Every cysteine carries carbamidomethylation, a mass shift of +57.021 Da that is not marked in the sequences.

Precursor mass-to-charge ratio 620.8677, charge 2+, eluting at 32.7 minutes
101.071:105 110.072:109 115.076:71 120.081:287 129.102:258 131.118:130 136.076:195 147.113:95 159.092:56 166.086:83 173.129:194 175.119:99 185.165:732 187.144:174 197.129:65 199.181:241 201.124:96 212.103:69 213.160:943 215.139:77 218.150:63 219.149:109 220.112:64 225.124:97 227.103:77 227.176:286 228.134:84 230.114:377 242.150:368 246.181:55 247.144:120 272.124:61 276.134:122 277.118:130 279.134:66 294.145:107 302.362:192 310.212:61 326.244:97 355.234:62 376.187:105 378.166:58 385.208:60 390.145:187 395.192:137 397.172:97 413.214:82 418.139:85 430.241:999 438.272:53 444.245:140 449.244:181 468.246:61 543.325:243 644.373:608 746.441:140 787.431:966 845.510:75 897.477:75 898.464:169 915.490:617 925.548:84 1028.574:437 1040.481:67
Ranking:
* VLLQE[+14.0157]TIPTGR (confidence 0.90)
Calculated monoisotopic mass: 1239.7187 Da
Error: +1.7 ppm
Matched intensity: 62%
Backbone bonds with an ion: 7 of 10
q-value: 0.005
Neutral mass: 1239.721 Da
Order not fixed by the main ion series: V1-L2, P8-G10
Marked peaks:
- 101.071: immonium Q
- 175.119: y1
- 185.165: a2
- 187.144: int. TI-CO
- 197.129: int. TI-H2O
- 199.181: int. LL-CO
- 213.160: b2
- 215.139: int. TI
- 227.176: int. LL
- 242.150: int. LQ
- 272.124: int. QE[+14.0157]
- 326.244: b3
- 355.234: int. LLQ
- 385.208: int. LQE[+14.0157]
- 413.214: y4-NH3
- 430.241: y4
- 449.244: y8-H2O^2+
- 543.325: y5
- 644.373: y6
- 787.431: y7
- 897.477: y8-H2O
- 898.464: y8-NH3
- 915.490: y8
- 1028.574: y9

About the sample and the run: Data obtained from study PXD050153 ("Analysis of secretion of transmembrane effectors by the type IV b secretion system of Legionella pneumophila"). Sample from Legionella pneumophila. For digestion, trypsin was used. Peptides were fragmented with HCD and the spectra were recorded on Q Exactive.